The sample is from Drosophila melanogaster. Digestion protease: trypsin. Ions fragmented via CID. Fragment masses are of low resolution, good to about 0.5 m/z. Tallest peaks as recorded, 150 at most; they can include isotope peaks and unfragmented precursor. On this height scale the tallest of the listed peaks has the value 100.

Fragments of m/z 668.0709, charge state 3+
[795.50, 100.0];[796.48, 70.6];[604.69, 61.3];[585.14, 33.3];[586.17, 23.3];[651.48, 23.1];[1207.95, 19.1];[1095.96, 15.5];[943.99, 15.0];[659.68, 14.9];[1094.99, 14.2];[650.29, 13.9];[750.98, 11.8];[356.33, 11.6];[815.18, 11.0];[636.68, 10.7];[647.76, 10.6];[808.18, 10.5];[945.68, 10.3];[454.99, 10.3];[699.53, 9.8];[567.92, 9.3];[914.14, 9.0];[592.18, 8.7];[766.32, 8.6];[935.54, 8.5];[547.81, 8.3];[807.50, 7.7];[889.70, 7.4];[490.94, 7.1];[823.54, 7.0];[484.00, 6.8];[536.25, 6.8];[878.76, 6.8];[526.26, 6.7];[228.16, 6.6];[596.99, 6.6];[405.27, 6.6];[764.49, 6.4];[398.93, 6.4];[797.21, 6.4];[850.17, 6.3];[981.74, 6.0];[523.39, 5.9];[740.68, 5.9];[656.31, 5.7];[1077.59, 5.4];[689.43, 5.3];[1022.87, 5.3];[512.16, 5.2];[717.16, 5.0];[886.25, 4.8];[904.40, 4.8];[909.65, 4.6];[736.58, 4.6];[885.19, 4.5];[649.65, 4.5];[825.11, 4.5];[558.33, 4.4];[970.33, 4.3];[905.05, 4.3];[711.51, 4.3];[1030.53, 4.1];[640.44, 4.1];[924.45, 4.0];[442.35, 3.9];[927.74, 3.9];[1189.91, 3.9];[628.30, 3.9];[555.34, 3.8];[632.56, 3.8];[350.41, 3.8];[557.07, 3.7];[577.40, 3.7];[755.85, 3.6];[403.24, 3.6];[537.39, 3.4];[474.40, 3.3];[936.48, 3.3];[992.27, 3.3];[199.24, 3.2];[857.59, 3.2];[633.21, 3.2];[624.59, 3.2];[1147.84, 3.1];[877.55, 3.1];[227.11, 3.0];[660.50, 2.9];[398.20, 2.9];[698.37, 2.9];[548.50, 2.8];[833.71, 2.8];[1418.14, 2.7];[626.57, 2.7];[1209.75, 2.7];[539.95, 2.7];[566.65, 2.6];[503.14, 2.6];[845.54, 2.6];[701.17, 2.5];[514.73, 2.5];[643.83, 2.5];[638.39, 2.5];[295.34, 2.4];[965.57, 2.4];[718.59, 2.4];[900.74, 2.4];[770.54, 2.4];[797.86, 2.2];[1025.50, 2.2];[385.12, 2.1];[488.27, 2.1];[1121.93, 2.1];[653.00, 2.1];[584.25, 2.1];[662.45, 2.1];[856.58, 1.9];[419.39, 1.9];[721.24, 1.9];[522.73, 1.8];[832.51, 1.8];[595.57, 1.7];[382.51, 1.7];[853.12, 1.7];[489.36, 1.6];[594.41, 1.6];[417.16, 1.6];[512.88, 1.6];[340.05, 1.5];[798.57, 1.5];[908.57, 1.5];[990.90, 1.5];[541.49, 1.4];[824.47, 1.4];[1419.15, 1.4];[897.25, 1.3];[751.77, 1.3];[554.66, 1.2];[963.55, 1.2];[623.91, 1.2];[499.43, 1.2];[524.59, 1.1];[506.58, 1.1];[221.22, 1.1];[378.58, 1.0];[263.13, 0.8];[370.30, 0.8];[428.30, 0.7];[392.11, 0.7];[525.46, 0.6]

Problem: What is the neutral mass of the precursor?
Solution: Neutral mass: 2001.191 Da; formula: (m/z − 1.00728) × 3.

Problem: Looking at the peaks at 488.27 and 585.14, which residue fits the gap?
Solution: The gap comes to 96.87. The residue that fits is proline (P), residue mass 97.05.

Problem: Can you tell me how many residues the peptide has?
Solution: Number of residues: 18.

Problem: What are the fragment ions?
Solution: 488.27: y4, 585.14: y5, 698.37: y6, 795.50: y7, 454.99: y8^2, 356.33: b3, 547.81: b10^2, 1207.95: b11, 604.69: b11^2, 659.68: y12-H2O^2, 199.24: a2

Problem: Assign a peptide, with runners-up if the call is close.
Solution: ILEPTLSILNLPLPIEAR 99%